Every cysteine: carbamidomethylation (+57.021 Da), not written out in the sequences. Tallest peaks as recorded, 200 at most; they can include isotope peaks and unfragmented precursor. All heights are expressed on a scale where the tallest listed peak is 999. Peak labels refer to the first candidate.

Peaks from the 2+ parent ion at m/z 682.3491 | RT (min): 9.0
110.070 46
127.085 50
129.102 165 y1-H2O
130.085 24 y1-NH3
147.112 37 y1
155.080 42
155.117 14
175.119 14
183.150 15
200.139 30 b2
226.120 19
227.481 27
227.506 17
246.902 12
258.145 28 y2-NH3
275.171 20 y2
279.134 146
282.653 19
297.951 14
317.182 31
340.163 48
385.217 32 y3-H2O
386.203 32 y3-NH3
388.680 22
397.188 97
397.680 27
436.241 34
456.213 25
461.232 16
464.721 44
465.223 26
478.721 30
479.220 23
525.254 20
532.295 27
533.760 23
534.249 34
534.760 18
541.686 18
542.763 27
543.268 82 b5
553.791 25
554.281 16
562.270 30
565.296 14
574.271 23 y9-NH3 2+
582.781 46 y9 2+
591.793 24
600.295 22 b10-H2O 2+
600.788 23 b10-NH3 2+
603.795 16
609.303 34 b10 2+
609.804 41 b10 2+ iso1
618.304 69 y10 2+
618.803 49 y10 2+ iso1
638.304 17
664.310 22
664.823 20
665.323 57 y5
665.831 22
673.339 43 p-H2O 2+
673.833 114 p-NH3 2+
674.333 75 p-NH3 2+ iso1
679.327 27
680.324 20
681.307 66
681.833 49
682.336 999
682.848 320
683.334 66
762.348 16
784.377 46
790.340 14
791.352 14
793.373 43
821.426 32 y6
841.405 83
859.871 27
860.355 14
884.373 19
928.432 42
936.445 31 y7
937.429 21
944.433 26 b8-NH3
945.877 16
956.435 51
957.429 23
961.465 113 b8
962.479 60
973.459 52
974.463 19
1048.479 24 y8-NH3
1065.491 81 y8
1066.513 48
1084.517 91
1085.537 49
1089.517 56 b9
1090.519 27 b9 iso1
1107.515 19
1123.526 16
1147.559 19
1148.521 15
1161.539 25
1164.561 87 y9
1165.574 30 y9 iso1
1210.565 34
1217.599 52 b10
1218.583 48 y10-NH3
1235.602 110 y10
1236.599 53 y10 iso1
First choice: KAVEDRFDQQK
Confidence: 0.99
Other possibilities: none found
Mods: none
Elemental formula: C58H94N18O20
Cleavages seen: 9 of 10
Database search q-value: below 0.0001
Protein: Desmoplakin (DSP, E1BKT9)
Organism: Bos taurus
Residues whose order the peaks leave open: F7-D8

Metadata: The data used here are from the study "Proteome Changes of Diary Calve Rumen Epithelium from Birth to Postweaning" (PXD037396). In terms of species, the sample is from Bos taurus. Recorded for this sample: strain: Holstein; material: rumen epithelium. Enzyme: trypsin. The mass spectrometer used was Q Exactive HF, with HCD as the fragmentation method.